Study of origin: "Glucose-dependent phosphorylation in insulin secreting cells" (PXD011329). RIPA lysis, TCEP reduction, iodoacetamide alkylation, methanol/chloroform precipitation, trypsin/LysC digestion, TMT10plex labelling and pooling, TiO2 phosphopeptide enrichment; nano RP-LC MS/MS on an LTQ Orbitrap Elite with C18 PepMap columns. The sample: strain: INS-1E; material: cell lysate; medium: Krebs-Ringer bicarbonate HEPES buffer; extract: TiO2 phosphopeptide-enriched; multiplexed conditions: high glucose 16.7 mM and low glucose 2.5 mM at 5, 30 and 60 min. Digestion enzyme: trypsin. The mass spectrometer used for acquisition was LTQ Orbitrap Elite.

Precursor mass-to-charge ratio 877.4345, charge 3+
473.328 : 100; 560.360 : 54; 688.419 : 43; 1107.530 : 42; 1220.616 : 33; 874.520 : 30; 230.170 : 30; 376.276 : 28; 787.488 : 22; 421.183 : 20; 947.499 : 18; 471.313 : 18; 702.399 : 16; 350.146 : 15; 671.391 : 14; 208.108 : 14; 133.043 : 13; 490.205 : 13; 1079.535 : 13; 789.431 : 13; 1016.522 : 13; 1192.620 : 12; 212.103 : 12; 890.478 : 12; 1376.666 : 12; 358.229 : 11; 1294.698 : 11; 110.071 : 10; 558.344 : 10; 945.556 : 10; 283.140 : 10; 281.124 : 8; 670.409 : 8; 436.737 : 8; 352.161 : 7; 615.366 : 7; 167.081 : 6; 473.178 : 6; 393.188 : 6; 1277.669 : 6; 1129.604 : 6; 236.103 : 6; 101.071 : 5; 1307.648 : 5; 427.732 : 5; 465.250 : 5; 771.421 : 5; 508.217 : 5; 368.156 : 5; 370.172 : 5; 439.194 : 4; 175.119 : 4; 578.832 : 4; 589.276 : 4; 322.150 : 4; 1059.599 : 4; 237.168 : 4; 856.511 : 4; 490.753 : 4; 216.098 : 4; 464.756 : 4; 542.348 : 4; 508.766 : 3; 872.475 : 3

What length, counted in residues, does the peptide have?
Number of residues: 21.

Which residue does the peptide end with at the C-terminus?
K (lysine).

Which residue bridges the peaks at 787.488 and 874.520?
The step is 87.032; serine (S) has residue mass 87.032 and matches it.

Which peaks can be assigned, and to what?
  101.071 Q immonium
  133.043 C(cam) immonium
  212.103 internal PN
  216.098 internal QS
  230.170 intact tag
  237.168 y2++
  283.140 internal PNA
  358.229 b1
  370.172 internal PNAS
  376.276 y1
  471.313 b2
  473.328 y2
  542.348 y3-H2O
  558.344 b3
  560.360 y3
  578.832 y9++
  615.366 b4
  670.409 y4-H2O
  671.391 y4-NH3
  688.419 y4
  702.399 b5
  771.421 b6-H2O
  787.488 y5
  789.431 b6
  856.511 y6-H2O
  872.475 b7-H2O
  874.520 y6
  890.478 b7
  945.556 y7
  947.499 b8
  1059.599 y8
  1079.535 a9
  1107.530 b9
  1192.620 a10
  1220.616 b10
  1307.648 b11
  1376.666 b12-H3PO4

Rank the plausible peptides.
[TMT6plex]-QISGSSTGC[Carbamidomethyl]LSS[Phospho]PNASVQSPK[TMT6plex] - 98%